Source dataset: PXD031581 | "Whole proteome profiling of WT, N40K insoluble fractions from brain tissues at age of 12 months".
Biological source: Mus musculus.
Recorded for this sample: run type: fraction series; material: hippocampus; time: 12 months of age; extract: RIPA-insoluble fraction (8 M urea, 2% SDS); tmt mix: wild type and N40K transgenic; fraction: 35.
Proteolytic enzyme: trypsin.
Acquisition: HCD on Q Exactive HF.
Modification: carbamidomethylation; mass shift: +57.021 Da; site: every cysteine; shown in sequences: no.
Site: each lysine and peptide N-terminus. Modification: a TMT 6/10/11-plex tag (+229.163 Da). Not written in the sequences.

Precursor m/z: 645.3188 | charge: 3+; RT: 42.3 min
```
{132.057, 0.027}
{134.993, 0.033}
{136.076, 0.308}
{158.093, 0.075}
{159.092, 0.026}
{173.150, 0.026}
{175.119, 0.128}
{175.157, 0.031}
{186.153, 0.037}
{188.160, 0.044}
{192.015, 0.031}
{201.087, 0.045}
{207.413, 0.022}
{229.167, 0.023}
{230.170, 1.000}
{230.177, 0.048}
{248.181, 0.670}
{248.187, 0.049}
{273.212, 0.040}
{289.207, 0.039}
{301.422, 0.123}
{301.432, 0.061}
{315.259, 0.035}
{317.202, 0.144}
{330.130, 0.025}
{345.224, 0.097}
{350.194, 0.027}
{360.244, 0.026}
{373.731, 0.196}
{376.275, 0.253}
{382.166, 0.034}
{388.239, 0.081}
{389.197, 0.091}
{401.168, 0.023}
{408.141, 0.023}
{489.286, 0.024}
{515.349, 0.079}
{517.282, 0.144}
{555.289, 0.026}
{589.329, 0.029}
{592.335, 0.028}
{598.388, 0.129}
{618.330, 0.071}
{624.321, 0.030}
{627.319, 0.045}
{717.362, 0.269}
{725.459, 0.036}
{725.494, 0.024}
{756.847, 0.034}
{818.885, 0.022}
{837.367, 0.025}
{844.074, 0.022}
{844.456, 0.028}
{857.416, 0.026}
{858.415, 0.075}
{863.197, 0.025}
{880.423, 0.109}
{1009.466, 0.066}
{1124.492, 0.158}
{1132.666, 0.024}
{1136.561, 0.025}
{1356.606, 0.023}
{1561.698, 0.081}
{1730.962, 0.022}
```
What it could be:
#1 SAEEAYEDM(ox)MRK (55%)
#2 SAEEAYEDMM(ox)RK (45%)
From protein: Protein bassoon (Bsn, O88737)
Neutral mass: 1932.935 Da
Peak annotations (best match):
```
{132.057, 0.027} unknown
{134.993, 0.033} unknown
{136.076, 0.308} Y immonium
{158.093, 0.075} unknown
{159.092, 0.026} unknown
{173.150, 0.026} unknown
{175.119, 0.128} unknown
{175.157, 0.031} unknown
{186.153, 0.037} unknown
{188.160, 0.044} unknown
{192.015, 0.031} unknown
{201.087, 0.045} unknown
{207.413, 0.022} unknown
{229.167, 0.023} unknown
{230.170, 1.000} whole tag
{230.177, 0.048} unknown
{248.181, 0.670} unknown
{248.187, 0.049} unknown
{273.212, 0.040} unknown
{289.207, 0.039} a1
{301.422, 0.123} unknown
{301.432, 0.061} unknown
{315.259, 0.035} unknown
{317.202, 0.144} b1
{330.130, 0.025} int. AEE
{345.224, 0.097} unknown
{350.194, 0.027} unknown
{360.244, 0.026} a2
{373.731, 0.196} unknown
{376.275, 0.253} y1
{382.166, 0.034} unknown
{388.239, 0.081} b2
{389.197, 0.091} unknown
{401.168, 0.023} int. AEEA
{408.141, 0.023} int. YED
{489.286, 0.024} a3
{515.349, 0.079} y2-NH3
{517.282, 0.144} b3
{555.289, 0.026} unknown
{589.329, 0.029} unknown
{592.335, 0.028} unknown
{598.388, 0.129} unknown
{618.330, 0.071} unknown
{624.321, 0.030} unknown
{627.319, 0.045} unknown
{717.362, 0.269} b5
{725.459, 0.036} unknown
{725.494, 0.024} unknown
{756.847, 0.034} unknown
{818.885, 0.022} unknown
{837.367, 0.025} unknown
{844.074, 0.022} unknown
{844.456, 0.028} unknown
{857.416, 0.026} unknown
{858.415, 0.075} unknown
{863.197, 0.025} unknown
{880.423, 0.109} b6
{1009.466, 0.066} b7
{1124.492, 0.158} b8
{1132.666, 0.024} unknown
{1136.561, 0.025} unknown
{1356.606, 0.023} unknown
{1561.698, 0.081} unknown
{1730.962, 0.022} unknown
```